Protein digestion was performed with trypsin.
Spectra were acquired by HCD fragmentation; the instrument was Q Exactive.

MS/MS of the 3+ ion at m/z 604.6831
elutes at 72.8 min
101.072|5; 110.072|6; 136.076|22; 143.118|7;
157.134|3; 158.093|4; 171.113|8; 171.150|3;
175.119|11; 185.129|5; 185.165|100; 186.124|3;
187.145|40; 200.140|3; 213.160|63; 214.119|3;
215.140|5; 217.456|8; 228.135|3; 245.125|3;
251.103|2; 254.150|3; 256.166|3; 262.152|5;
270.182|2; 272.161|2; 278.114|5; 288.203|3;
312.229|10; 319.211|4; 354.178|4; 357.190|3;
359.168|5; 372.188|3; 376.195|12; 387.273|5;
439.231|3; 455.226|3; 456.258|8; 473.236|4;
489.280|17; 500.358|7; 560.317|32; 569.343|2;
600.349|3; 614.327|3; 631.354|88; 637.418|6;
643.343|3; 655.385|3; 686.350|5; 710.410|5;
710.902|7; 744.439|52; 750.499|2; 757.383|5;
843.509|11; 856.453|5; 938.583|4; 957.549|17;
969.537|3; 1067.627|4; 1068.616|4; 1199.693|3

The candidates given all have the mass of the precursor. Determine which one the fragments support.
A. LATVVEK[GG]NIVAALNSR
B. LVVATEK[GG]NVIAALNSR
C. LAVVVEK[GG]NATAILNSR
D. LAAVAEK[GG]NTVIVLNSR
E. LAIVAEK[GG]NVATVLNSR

LVVATEK[GG]NVIAALNSR, labeled B. How many b and y ions does each candidate match? 12 for A, 15 for B, 5 for C, 7 for D and 5 for E.

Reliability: confident
Annotated peaks: 143.118 -> internal VA-CO, 157.134 -> internal IA-CO, 158.093 -> y1-NH3, 171.113 -> internal VA, 175.119 -> y1, 185.129 -> internal IA, 185.165 -> a2, 186.124 -> internal NV-CO, 200.140 -> internal LN-CO, 213.160 -> b2, 214.119 -> internal NV, 228.135 -> internal LN, 245.125 -> y2-NH3, 254.150 -> internal VAT-H2O, 256.166 -> internal IAA, 262.152 -> y2, 270.182 -> internal VVA, 272.161 -> internal VAT, 312.229 -> b3, 354.178 -> internal EK[GG]-H2O, 357.190 -> internal K[GG]N, 359.168 -> y3-NH3, 372.188 -> internal EK[GG], 376.195 -> y3, 455.226 -> internal TEK[GG]-H2O, 456.258 -> internal K[GG]NV, 473.236 -> internal TEK[GG], 489.280 -> y4, 560.317 -> y5, 569.343 -> internal K[GG]NVI, 600.349 -> y10++, 614.327 -> y6-NH3, 631.354 -> y6, 710.410 -> b13-NH3++, 744.439 -> y7, 843.509 -> y8, 957.549 -> y9, 969.537 -> b8, 1068.616 -> b9, 1199.693 -> y10